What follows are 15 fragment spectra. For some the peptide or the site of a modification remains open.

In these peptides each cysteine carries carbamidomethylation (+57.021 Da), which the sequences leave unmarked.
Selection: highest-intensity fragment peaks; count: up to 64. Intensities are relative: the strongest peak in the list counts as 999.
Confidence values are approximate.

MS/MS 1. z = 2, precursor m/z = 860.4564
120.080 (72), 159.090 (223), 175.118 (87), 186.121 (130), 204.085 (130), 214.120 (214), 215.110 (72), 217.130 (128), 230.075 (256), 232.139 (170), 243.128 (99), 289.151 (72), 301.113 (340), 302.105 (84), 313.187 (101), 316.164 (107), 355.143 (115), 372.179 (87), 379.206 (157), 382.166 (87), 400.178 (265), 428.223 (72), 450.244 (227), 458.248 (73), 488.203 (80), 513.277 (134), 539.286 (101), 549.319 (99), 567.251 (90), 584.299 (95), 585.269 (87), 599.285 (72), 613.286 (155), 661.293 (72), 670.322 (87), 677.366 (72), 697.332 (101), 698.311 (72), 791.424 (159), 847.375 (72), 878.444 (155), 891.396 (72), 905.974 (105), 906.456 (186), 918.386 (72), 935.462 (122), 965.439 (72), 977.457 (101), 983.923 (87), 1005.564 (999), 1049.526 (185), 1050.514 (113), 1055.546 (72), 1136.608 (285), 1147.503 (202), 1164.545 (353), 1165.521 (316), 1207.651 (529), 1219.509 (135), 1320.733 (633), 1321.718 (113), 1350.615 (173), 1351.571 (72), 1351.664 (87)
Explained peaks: none
Top candidate: unidentified

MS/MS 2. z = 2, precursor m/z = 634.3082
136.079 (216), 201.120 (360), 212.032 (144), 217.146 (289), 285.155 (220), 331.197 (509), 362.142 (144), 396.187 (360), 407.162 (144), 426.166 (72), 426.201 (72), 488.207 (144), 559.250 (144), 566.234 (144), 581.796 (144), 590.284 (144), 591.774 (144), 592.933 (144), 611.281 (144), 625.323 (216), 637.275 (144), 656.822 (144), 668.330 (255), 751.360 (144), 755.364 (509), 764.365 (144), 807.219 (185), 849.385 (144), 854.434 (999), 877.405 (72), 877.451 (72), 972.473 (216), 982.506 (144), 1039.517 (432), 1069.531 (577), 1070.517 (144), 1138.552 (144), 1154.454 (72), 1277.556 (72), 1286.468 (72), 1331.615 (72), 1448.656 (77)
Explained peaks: 331.20: y3, 668.33: y6, 755.36: y7, 854.43: y8, 982.51: y9, 1039.52: y10, 396.19: b4-H2O, 136.08: immonium Y
Top candidate: EVGQVSSSYPSK
ID confidence: fairly confident, 90%
Lower-ranked matches: none
Chemical formula: C54H86N14O21
Bonds covered: 6 of 11

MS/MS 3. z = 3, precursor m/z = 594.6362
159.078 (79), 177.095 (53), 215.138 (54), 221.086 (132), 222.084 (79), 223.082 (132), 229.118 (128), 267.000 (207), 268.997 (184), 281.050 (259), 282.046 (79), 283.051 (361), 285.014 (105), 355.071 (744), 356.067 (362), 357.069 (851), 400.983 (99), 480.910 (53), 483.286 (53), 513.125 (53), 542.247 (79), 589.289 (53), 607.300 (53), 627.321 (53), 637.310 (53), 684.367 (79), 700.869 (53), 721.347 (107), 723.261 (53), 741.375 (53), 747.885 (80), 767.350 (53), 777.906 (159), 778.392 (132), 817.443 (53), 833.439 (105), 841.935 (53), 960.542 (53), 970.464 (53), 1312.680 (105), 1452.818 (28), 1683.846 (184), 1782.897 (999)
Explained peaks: none
Top candidate: no peptide assigned

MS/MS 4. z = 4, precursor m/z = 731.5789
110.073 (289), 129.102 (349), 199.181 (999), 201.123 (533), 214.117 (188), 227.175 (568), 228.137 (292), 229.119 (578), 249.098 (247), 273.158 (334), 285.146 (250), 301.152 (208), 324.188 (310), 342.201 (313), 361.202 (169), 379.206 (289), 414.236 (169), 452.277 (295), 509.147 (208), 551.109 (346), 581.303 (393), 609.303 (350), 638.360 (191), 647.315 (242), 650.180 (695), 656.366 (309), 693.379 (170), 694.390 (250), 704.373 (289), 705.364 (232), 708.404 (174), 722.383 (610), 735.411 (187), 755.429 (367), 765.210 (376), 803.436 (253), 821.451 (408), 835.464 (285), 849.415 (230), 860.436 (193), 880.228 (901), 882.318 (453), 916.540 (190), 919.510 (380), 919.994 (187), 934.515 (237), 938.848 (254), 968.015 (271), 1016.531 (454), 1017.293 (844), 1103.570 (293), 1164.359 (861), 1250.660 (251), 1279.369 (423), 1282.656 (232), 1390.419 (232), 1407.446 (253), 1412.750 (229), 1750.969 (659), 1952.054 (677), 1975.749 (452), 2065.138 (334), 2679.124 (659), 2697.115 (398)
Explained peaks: none
Top candidate: not identified

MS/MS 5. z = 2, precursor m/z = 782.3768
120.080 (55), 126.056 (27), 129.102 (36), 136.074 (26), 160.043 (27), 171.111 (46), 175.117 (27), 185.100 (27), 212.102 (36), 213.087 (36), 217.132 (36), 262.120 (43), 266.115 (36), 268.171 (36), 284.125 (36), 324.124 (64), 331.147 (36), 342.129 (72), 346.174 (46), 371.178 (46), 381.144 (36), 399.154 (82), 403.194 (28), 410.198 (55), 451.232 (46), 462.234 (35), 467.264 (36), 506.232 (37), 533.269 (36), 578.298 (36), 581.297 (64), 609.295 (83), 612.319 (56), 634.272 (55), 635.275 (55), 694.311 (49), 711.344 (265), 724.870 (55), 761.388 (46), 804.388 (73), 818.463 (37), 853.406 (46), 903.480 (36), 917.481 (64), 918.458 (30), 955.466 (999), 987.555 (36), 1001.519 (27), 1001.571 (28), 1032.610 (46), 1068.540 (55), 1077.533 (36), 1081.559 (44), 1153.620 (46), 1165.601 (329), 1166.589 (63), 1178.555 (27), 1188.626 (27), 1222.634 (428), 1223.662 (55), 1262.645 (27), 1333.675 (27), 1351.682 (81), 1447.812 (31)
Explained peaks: none
Top candidate: none found

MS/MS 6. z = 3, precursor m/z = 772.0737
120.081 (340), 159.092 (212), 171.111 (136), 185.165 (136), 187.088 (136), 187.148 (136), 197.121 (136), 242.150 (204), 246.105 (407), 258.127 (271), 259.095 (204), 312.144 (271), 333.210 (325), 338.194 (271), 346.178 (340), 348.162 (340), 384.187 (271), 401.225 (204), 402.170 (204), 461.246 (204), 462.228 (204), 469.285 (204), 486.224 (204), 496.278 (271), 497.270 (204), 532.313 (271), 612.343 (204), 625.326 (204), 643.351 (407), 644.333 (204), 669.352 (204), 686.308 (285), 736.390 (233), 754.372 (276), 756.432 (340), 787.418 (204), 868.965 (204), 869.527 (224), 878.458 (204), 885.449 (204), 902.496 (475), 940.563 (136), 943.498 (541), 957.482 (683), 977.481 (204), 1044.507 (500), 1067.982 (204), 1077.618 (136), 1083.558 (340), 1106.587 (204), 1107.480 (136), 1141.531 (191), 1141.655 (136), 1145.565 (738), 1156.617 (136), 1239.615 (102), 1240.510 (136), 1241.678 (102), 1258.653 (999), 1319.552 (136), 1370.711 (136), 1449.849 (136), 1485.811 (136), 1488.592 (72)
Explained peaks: 333.21: y3, 496.28: y4, 643.35: y5, 957.48: y7, 1044.51: y8, 1145.57: y9, 1258.65: y10, 943.50: b10, 625.33: y5-H2O, 754.37: y6-NH3, 868.97: y16-H2O²⁺, 185.17: a2, 384.19: internal PATGG, 497.27: internal PATGGI, 120.08: immonium F, 159.09: immonium W
Top candidate: LVAEFPATGGILTSWQFYSVK
ID confidence: fairly confident, 90%
Lower-ranked matches: none
Chemical formula: C111H164N24O30
Bonds covered: 8 of 20

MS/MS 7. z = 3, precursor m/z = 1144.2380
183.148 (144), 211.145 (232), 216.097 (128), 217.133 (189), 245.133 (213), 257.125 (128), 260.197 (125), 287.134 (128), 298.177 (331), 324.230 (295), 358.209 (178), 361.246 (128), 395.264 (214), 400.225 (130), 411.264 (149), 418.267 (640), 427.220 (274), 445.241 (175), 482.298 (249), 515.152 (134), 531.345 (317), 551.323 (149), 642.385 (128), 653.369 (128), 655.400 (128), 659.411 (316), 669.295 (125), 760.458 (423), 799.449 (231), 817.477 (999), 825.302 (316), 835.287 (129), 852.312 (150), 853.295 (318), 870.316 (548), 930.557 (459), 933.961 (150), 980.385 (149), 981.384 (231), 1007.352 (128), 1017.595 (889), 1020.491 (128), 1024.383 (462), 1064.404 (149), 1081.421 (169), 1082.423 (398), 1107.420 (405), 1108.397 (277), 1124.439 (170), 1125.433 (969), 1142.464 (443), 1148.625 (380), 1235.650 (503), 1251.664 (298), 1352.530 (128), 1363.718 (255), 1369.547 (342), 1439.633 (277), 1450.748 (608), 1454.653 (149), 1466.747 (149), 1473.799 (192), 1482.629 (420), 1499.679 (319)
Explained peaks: 260.20: y2, 1148.63: y11, 1235.65: b13-H2O
Top candidate: LSGGRAESLEVPGECGPLQNGSSGAPSGRLYSLK
ID confidence: tentative, 40%
Lower-ranked matches: none

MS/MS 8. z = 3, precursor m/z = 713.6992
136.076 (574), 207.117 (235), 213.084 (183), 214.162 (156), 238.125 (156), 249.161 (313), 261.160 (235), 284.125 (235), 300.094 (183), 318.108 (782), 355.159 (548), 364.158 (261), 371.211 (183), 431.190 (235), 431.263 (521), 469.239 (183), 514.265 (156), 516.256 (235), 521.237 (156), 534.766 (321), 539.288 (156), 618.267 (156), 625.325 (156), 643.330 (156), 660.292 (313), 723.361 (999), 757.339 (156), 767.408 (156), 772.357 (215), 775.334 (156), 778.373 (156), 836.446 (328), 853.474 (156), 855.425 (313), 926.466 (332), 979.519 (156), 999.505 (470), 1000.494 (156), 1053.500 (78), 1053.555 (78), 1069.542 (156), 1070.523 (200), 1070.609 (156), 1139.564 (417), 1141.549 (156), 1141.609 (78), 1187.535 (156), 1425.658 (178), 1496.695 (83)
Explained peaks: none
Top candidate: not identified

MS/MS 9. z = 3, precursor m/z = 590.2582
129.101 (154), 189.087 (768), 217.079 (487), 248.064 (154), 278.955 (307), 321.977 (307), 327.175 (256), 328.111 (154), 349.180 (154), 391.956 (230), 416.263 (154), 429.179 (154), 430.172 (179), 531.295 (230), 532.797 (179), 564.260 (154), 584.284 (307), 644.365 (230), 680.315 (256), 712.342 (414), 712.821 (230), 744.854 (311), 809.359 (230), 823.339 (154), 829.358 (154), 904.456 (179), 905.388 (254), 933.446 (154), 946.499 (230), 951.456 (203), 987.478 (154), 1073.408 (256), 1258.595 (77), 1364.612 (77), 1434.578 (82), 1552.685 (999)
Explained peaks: 416.26: y3, 531.30: y4, 809.36: y6, 1552.69: y12, 217.08: b2, 328.11: b3-H2O, 189.09: a2
Top candidate: SEESENRQMM(+15.99)DQLR
ID confidence: doubtful, 20%
Lower-ranked matches: SEESENRQM(+15.99)MDQLR - doubtful, 15%

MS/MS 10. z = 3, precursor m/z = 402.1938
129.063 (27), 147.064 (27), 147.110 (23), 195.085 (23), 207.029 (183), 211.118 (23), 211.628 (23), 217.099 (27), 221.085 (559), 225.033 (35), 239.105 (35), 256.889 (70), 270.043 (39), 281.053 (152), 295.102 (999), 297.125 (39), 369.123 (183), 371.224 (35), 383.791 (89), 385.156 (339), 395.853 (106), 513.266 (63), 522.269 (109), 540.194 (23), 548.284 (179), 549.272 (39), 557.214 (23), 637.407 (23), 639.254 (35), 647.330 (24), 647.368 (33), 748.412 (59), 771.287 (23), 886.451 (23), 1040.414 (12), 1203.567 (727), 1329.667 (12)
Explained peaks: none
Top candidate: unidentified

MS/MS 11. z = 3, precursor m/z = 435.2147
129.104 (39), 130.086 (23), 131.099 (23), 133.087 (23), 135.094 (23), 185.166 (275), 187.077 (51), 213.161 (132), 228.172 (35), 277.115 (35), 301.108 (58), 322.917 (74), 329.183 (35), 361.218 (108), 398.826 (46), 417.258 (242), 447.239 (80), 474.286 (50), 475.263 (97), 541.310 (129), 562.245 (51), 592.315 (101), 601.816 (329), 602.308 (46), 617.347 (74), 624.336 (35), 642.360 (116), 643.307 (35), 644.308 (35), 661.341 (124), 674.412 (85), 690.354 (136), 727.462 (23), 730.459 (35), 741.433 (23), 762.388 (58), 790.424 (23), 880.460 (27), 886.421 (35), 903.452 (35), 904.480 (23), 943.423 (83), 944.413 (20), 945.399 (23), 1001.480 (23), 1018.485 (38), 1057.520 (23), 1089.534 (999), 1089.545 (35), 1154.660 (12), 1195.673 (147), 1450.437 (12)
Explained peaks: none
Top candidate: no confident match

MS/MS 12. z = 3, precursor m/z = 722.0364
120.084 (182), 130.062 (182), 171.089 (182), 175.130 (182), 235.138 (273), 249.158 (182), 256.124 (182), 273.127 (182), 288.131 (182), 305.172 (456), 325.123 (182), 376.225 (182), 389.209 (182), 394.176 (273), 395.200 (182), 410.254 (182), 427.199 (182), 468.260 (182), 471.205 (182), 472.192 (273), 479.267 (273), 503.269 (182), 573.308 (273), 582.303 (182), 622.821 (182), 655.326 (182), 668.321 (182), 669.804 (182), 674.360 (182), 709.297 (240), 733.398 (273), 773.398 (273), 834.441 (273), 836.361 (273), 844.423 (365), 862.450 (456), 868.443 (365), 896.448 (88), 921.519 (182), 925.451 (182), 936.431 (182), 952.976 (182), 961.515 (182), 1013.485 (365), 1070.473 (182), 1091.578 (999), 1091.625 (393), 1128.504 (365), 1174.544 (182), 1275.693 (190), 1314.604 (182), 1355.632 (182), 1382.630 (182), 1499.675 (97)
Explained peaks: none
Top candidate: none found

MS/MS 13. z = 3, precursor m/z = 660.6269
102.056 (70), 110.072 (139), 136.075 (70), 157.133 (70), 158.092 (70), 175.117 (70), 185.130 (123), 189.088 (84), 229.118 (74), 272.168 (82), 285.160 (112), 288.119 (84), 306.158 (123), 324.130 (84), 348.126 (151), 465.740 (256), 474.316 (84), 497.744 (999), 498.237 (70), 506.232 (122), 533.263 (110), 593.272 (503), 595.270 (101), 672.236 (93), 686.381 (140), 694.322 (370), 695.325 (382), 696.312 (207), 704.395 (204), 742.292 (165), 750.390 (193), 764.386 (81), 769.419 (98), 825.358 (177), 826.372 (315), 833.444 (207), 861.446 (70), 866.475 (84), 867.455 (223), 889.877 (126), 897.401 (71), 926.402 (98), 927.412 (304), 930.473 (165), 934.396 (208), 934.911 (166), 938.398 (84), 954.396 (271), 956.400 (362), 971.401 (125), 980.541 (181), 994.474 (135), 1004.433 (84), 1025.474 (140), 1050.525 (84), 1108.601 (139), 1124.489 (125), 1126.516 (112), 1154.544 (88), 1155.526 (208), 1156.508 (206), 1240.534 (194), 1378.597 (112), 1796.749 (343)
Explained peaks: none
Top candidate: unidentified

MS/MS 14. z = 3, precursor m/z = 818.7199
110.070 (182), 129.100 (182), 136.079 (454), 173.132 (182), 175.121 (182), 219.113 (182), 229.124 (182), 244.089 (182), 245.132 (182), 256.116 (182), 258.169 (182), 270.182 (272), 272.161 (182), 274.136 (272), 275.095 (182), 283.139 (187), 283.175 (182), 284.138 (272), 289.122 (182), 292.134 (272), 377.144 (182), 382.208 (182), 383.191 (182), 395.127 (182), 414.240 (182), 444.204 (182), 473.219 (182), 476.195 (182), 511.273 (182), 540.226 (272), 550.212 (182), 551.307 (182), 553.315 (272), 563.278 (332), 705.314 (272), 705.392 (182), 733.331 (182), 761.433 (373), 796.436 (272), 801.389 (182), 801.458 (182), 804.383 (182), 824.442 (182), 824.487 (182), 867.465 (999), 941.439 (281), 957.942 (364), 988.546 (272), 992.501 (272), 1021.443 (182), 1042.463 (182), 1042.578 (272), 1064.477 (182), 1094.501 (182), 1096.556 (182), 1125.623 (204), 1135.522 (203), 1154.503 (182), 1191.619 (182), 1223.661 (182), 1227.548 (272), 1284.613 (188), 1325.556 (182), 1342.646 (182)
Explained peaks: none
Top candidate: no peptide assigned

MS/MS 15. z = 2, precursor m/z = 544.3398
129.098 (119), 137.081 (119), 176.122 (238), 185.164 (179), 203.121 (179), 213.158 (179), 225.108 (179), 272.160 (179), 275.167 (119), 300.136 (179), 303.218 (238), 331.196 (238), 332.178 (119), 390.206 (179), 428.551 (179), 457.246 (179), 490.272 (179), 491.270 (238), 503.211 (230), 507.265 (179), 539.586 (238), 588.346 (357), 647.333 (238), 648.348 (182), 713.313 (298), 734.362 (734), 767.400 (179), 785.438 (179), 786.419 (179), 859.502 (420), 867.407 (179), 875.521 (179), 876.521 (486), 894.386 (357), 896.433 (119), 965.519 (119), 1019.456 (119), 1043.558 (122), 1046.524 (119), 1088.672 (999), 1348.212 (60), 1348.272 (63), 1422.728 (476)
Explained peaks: none
Top candidate: not identified

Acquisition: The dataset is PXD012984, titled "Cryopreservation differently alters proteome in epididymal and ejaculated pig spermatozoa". The sample originates from Sus scrofa domesticus. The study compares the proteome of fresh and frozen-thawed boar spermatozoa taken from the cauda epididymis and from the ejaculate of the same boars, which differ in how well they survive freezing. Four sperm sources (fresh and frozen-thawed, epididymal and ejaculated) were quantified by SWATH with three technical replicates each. Experimental condition: material: spermatozoa. Protein cleavage by trypsin. Instrument: TripleTOF 5600.